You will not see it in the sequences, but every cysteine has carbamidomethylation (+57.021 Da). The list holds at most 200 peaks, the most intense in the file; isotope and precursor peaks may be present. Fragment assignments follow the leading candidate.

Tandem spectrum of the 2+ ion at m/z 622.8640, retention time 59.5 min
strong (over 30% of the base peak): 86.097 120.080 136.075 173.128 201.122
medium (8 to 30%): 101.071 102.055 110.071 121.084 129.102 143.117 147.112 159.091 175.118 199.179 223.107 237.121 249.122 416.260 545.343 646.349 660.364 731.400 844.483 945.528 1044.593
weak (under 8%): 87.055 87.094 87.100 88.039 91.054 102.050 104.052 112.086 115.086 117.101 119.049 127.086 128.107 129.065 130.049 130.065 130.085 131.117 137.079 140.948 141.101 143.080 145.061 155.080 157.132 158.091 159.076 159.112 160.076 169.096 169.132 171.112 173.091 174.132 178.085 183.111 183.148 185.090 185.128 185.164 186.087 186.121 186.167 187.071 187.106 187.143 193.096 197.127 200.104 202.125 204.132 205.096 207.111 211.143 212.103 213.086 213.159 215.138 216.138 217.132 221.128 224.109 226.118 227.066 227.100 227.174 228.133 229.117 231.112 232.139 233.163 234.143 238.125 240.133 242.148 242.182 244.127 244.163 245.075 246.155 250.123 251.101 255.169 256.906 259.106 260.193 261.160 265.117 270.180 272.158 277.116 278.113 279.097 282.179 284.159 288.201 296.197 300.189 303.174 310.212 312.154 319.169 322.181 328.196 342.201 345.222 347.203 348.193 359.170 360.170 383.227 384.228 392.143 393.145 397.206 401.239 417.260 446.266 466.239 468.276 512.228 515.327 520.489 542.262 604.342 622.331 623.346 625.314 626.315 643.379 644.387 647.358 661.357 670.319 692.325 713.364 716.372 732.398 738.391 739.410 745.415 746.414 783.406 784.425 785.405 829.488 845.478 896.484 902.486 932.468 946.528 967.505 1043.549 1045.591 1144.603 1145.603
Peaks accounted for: y1 +R (175.118), y2 +A (246.155), y3 +T (347.203), y4 +V (446.266), y5 +V (545.343), y6 +D (660.364), y7 +A (731.400), y8 +L (844.483), y9 +T (945.528), y10 +V (1044.593), b2 +SL (201.122), b3 +V (300.189), b4 +T (401.239), y1-NH3 (158.091), b2-H2O (183.111), b3-H2O (282.179), b4-H2O (383.227), a2 (173.128), internal VTA (272.158), immonium L/I (86.097), immonium D (88.039), immonium R-NH3 (112.086), immonium L/I iso1 (87.100), a2 iso1 (174.132), b2 iso1 (202.125), b4-H2O iso1 (384.228), y7 iso1 (732.398), y8 iso1 (845.478), y9 iso1 (946.528), y10 iso1 (1045.591)
Sequences that fit: {"SLVTLADVVTAR": "99%"}
Mods: none
Theoretical neutral mass: 1243.7136 Da
Mass error: -0.1 ppm
Matched intensity: 38%
Bonds covered: 10 of 11
Taxon: Phaeodactylum tricornutum
Likely also present: FEDILLDYSK (2+, m/z 621.82): y1 (147.112), y2 (234.143), b2 (277.116), b3 (392.143), y3 (397.206), y4 (512.228), y5 (625.314)

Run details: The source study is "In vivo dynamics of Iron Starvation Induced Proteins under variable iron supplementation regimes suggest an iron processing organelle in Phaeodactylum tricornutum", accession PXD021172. The sample derives from Phaeodactylum tricornutum. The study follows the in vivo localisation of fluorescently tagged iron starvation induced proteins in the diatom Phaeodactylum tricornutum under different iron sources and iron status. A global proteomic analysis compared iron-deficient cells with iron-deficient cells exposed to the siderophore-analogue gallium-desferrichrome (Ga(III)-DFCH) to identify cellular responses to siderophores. Sample details: material: cells. Protein digestion was performed with trypsin. Instrument for these spectra: Q Exactive Plus.